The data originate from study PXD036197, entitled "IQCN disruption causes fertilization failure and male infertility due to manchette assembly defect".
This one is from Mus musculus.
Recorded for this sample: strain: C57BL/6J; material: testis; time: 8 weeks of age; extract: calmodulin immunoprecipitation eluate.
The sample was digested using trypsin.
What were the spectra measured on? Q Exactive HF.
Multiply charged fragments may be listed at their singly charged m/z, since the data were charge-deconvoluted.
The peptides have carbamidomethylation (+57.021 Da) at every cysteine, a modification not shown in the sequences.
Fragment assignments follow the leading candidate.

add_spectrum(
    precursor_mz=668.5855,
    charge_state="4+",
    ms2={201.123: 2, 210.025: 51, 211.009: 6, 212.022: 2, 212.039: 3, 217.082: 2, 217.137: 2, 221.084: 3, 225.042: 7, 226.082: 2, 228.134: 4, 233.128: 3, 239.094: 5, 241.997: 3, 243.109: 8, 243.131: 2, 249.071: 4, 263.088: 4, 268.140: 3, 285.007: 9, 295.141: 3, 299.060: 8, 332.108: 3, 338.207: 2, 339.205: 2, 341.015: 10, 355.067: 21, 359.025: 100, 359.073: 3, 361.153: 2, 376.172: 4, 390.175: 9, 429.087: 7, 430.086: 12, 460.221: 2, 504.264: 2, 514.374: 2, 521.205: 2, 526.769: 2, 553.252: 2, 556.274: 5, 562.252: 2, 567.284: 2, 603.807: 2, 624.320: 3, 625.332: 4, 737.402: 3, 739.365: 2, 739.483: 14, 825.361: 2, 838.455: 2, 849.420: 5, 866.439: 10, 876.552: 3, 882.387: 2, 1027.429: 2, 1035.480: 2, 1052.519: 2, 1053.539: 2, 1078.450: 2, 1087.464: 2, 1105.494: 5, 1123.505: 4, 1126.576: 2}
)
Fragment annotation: 553.252 is y4, 825.361 is y7 +GTN, 882.387 is y8 +G, 1123.505 is y11 +PGS, 562.252 is y11^2, 624.320 is b6, 737.402 is b7 +L, 866.439 is b8 +E, 1052.519 is b9 +W, 526.769 is b9^2, 376.172 is y6-17^2, 1105.494 is y11-18, 268.140 is b2-17, 849.420 is b8-17, 1035.480 is b9-17
Candidate sequences:
- QRPGQGLEWIGVINPGSGGTNYNEK (fairly high)
PTMs: none; Calculated monoisotopic mass: 2670.3150 Da; Precursor mass error: -0.8 ppm; Bond coverage: 8 of 24; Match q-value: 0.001; Observed mass: 2670.313 Da; Residues whose order the peaks leave open: Q1-G6, I10-N14, P15-S17, G19-N21, Y22-K25